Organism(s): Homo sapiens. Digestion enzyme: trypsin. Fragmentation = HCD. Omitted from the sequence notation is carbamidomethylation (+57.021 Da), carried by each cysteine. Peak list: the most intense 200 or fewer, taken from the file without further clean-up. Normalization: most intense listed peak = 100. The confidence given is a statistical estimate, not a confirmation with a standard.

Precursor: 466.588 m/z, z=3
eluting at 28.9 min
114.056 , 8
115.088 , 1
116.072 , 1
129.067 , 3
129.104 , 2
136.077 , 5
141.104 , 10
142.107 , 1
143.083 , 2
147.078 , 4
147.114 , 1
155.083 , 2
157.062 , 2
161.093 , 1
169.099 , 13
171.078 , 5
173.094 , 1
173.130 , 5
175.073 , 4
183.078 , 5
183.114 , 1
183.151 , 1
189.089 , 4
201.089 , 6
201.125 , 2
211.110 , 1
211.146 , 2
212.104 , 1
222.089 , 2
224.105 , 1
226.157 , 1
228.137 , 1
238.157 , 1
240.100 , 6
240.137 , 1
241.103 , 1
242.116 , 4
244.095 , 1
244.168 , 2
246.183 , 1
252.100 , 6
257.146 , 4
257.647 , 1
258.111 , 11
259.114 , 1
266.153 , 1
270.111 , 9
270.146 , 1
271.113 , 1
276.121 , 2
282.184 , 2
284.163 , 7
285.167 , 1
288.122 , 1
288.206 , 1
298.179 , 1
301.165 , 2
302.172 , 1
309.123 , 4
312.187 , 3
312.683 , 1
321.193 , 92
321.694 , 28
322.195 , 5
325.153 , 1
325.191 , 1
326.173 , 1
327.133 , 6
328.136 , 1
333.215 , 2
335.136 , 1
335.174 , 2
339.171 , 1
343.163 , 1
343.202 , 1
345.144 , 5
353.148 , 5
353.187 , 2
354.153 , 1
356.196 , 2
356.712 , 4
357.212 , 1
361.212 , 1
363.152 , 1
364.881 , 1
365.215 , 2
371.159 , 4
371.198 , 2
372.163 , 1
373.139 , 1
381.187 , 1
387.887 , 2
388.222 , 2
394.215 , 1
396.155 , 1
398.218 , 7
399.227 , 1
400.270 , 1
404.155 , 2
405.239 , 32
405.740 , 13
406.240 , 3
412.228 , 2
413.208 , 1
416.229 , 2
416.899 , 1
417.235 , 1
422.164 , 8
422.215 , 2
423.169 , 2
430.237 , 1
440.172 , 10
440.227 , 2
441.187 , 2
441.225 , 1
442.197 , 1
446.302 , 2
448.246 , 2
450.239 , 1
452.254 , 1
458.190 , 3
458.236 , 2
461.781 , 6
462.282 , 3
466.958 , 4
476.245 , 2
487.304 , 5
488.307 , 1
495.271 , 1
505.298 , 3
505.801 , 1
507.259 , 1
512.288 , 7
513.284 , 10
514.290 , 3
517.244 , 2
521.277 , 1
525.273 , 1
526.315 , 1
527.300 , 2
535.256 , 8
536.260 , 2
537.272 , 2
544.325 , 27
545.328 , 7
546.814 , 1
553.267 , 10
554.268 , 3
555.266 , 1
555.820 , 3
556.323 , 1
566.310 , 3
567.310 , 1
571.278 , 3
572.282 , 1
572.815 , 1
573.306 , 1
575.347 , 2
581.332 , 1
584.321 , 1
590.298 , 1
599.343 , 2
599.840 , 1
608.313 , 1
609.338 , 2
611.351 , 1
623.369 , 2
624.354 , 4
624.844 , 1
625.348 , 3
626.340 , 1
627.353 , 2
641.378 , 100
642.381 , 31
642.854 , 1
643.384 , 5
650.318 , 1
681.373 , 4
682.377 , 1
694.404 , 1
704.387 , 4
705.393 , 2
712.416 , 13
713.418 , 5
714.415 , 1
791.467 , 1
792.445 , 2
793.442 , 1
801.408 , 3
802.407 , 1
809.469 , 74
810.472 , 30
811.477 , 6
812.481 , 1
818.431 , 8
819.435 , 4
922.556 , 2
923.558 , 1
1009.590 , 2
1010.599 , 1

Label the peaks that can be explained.
147.114: y1 +K | 244.168: y2 +P | 400.270: y3 +R | 487.304: y4 +S | 544.325: y5 +G | 641.378: y6 +P | 321.193: y6++ | 712.416: y7 +A | 356.712: y7++ | 809.469: y8 +P | 405.239: y8++ | 922.556: y9 +L | 461.781: y9++ | 1009.590: y10 +S | 505.298: y10++ | 555.820: y11++ +T | 599.343: y12++ +S | 642.854: y13++ +S | 114.056: b1 +[+42.0106]-A | 201.089: b2 +S | 288.122: b3 +S | 129.104: y1-H2O | 226.157: y2-H2O | 526.315: y5-H2O | 527.300: y5-NH3 | 623.369: y6-H2O | 624.354: y6-NH3 | 312.187: y6-H2O++ | 312.683: y6-NH3++ | 694.404: y7-H2O | 791.467: y8-H2O | 792.445: y8-NH3 | 546.814: y11-H2O++ | 183.078: b2-H2O | 270.111: b3-H2O | 371.159: b4-H2O | 458.190: b5-H2O | 571.278: b6-H2O | 173.094: a2 | 141.104: int. PA-CO | 147.078: int. SS-CO | 155.083: int. PG | 157.062: int. SS-H2O | 161.093: int. ST-CO | 169.099: int. PA | 171.078: int. ST-H2O | 173.130: int. SL-CO | 175.073: int. SS | 183.114: int. SL-H2O | 183.151: int. LP-CO | 189.089: int. ST | 201.125: int. SL | 211.146: int. LP | 224.105: int. PGS-H2O | 242.116: int. PGS | 258.111: int. SST-H2O | 266.153: int. PAP | 276.121: int. SST | 282.184: int. LPA | 284.163: int. TSL-H2O | 298.179: int. SLP | 301.165: int. GSR | 302.172: int. TSL | 363.152: int. SSTS | 398.218: int. PGSR | 399.227: int. TSLP | 495.271: int. PGSRP | 566.310: int. PAPGSR | 142.107: int. PA-CO isotope | 259.114: int. SST-H2O isotope | 271.113: b3-H2O isotope | 285.167: int. TSL-H2O isotope | 321.694: y6++ isotope | 322.195: y6++ 2nd isotope | 357.212: y7++ isotope | 372.163: b4-H2O isotope | 405.740: y8++ isotope | 406.240: y8++ 2nd isotope | 462.282: y9++ isotope | 488.307: y4 isotope | 505.801: y10++ isotope | 545.328: y5 isotope | 556.323: y11++ isotope | 567.310: int. PAPGSR isotope | 572.282: b6-H2O isotope | 599.840: y12++ isotope | 642.381: y6 isotope | 643.384: y6 2nd isotope | 713.418: y7 isotope | 714.415: y7 2nd isotope | 793.442: y8-NH3 isotope | 810.472: y8 isotope | 811.477: y8 2nd isotope | 812.481: y8 3rd isotope | 923.558: y9 isotope | 1010.599: y10 isotope

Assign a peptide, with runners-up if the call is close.
[+42.0106]-ASSTSLPAPGSRPK, probability 99%